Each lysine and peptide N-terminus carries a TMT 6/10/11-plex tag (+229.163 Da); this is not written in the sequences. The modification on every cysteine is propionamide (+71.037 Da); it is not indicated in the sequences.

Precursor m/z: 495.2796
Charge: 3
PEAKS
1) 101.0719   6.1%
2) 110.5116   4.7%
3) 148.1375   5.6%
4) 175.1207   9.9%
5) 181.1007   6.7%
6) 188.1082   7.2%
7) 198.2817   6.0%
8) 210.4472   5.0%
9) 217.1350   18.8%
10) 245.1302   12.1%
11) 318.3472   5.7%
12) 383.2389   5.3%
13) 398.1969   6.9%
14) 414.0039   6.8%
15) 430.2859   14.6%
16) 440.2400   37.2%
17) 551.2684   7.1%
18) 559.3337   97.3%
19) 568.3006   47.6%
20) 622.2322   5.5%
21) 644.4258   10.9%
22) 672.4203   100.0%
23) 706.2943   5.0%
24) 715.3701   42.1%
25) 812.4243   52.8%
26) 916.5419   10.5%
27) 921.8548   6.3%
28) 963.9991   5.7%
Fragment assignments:
mz,ion
175.1207,y1 +R
440.2400,y4 +GAH
568.3006,y5 +Q
715.3701,y6 +F
812.4243,y7 +P
430.2859,b2 +SL
559.3337,b3 +E
672.4203,b4 +L
916.5419,b6 +PF
551.2684,y5-NH3
644.4258,a4
217.1350,PF-CO internal
245.1302,PF internal
101.0719,Q immonium
Peptide call: SLELPFQGAHR 0.99
PTMs: only the fixed ones; Calculated mass: 1482.8146 Da; Mass error: +1.6 ppm; Share of listed intensity explained: 85%; Bond coverage: 7 of 10; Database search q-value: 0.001; Protein match: Myelin-associated glycoprotein (Mag, P20917); Protein positions: 498-508; Organism: Mus musculus; Observed mass: 1482.817 Da; Cleavage: one end was not made by the enzyme; Residues the ladder does not order: S1-L2, G8-H10

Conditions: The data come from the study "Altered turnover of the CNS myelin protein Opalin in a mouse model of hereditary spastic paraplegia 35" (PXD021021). The sample was prepared from Mus musculus. The sample: material: brain myelin; mixed conditions: wild type and FA2H knockout at 6, 13 and 17 months. Digestion protease: trypsin. The mass spectrometer used for acquisition was LTQ Orbitrap Velos. The peak lists were processed by MaxQuant, which moves fragments of known charge to their 1+ m/z.